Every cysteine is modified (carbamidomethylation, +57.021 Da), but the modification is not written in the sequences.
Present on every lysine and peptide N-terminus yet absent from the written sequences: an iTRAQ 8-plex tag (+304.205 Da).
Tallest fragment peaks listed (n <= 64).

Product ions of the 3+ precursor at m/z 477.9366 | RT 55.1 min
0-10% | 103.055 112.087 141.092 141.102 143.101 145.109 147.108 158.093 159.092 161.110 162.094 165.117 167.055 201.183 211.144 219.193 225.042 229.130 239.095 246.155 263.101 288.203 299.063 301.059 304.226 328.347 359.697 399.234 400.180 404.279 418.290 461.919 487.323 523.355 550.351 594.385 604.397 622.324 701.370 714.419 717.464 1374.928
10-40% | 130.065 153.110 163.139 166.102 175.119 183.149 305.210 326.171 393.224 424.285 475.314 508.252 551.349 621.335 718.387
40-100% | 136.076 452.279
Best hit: FVYPLDFAR, 0.99
Modified residues: only the fixed ones
Formula: C63[13C]7H102N15[15N]O16
Monoisotopic mass: 1430.7865 Da
Precursor error: +1.0 ppm
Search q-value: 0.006
Precursor neutral mass: 1430.788 Da
Peptide ends: one end was not made by the enzyme
Fragment annotation: 112.087 (R-NH3 immonium); 136.076 (Y immonium); 158.093 (y1-NH3); 175.119 (y1); 183.149 (PL-CO internal); 211.144 (PL internal); 229.130 (y2-NH3); 246.155 (y2); 263.101 (DF internal); 305.210 (tag ion); 326.171 (PLD internal); 359.697 (y6++); 393.224 (y3); 424.285 (a1); 452.279 (b1); 508.252 (y4); 523.355 (a2); 551.349 (b2); 621.335 (y5); 718.387 (y6)

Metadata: Proteolysis: trypsin. MS used: Q Exactive.